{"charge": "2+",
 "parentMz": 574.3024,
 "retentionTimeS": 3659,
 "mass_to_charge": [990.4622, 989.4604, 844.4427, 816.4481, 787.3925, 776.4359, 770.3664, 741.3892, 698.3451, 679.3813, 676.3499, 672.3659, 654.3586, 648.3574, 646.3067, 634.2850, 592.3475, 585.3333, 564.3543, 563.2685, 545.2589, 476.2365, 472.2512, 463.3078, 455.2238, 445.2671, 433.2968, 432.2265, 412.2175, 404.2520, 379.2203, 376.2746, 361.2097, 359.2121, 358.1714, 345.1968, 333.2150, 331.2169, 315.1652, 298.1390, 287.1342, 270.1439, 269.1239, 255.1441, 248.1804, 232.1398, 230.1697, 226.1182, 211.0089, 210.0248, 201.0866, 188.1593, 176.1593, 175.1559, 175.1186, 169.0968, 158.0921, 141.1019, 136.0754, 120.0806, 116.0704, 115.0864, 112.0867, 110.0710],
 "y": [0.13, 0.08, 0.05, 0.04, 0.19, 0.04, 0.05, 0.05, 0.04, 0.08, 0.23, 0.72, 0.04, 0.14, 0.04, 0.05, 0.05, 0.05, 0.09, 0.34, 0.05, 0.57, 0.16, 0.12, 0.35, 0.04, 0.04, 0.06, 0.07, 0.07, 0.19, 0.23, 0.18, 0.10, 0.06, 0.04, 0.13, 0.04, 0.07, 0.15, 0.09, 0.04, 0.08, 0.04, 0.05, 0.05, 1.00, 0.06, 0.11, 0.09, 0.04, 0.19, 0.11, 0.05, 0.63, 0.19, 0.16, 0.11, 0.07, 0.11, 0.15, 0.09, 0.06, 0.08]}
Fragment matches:
  112.09 immonium R-NH3
  141.10 internal PA-CO
  158.09 y1-NH3
  169.10 internal PA
  175.12 y1
  201.09 internal AE
  230.17 intact tag
  287.13 y2-NH3
  298.14 internal PAE
  333.22 a1
  358.17 y3-NH3
  361.21 b1
  455.22 y4-NH3
  472.25 y4
  476.24 b2
  545.26 b3-H2O
  563.27 b3
  585.33 y5
  648.36 a4
  654.36 y6-H2O
  672.37 y6
  676.35 b4
  770.37 y7-NH3
  787.39 y7
  816.45 a6
  844.44 b6
Sequences that fit:
* [TMT6plex]-MN[Deamidated]SLPAER (prob. 99%)
Monoisotopic mass: 1146.5906 Da | Precursor mass error: -0.3 ppm | Explained intensity: 65% | Species: Homo sapiens | Observed mass: 1146.590 Da

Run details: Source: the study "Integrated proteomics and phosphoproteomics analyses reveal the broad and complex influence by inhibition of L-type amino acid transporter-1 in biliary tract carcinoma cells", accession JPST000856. Sample source (organism): Homo sapiens. Sample details: strain: KKU-213; material: biliary tract cancer cells; extract: whole proteome. Peptides were generated by digestion with trypsin. Spectrometer: Q Exactive.